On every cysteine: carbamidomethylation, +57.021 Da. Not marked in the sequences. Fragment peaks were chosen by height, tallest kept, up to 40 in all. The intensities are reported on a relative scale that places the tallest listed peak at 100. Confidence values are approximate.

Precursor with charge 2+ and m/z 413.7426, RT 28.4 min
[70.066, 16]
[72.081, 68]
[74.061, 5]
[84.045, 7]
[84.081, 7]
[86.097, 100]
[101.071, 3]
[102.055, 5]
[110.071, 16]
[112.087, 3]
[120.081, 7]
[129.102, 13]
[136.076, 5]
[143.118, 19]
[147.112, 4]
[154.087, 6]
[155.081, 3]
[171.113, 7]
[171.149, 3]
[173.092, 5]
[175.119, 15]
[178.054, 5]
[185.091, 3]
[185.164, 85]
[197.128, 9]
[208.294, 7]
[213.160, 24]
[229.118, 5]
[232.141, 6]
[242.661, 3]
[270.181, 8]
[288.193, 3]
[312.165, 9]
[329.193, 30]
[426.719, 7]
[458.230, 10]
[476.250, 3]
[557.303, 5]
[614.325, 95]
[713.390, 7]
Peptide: LVGVEPGR, 0.99
Chemical formula: C36H63N11O11
Monoisotopic mass: 825.4709 Da
Error: -0.2 ppm
Explained intensity: 78%
Taxon: Amycolatopsis mediterranei
Observed mass: 825.471 Da
Stretches of unproven order: none
Matched peaks:
m/z 86.097: imm(L/I)
m/z 614.325: y6
m/z 185.164: a2
m/z 72.081: imm(V)
m/z 329.193: y3
m/z 213.160: b2
m/z 70.066: imm(P)
m/z 175.119: y1
m/z 458.230: y4
m/z 312.165: y3-NH3
m/z 270.181: b3
m/z 84.045: imm(E-H2O)
m/z 713.390: y7
m/z 232.141: y2
m/z 229.118: internal VE
m/z 102.055: imm(E)
m/z 557.303: y5
m/z 112.087: imm(R-NH3)
m/z 155.081: internal PG

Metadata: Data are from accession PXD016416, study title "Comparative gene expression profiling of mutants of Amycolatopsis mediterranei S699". Species: Amycolatopsis mediterranei S699. Recorded for this sample: material: cells. The peptides result from digestion with trypsin. Run on Q Exactive.